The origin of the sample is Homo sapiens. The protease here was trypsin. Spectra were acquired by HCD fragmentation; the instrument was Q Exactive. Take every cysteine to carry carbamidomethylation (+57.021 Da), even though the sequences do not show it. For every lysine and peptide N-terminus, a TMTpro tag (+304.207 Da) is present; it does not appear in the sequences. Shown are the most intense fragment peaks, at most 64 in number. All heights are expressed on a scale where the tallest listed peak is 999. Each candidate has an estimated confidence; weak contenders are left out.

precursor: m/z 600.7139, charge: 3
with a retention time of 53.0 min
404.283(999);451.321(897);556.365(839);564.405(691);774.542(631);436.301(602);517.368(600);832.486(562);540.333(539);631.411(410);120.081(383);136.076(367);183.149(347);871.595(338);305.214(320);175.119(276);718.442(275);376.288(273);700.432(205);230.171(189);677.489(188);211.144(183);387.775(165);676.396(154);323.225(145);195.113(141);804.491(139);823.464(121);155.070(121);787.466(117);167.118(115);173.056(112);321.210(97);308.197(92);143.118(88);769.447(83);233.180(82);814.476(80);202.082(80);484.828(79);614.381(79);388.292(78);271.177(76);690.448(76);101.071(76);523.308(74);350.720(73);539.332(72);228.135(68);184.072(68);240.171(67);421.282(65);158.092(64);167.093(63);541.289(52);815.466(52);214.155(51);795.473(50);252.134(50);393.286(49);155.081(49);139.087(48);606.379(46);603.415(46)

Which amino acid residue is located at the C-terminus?
Lysine, i.e. K.

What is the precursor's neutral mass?
1799.120 Da, where the mass equals 3 times (m/z − 1.00728).

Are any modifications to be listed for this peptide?
No, none to report.

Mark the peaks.
y1 +K	451.321
y2 +I	564.405
y3 +I	677.489
y4 +P	774.542
y4^2	387.775
y5 +P	871.595
y5^2	436.301
y6^2 +P	484.828
b1 +V	404.283
b2 +L	517.368
b3 +N	631.411
b4 +S	718.442
b5 +N	832.486
b3-NH3	614.381
b4-H2O	700.432
b5-H2O	814.476
b5-NH3	815.466
a1	376.288
a3	603.415
a4	690.448
a5	804.491
internal PP-CO	167.118
internal PI-CO	183.149
internal NS-H2O	184.072
internal PP	195.113
internal NS	202.082
internal PI	211.144
internal LN	228.135
internal PPI	308.197
internal PPII	421.282
whole tag	305.214

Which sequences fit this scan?
VLNSNPPPIIK - almost certain

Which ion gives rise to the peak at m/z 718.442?
m/z 718.442 = b4; the first 4 residues (VLNS), charge 1+.

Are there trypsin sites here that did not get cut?
None were missed.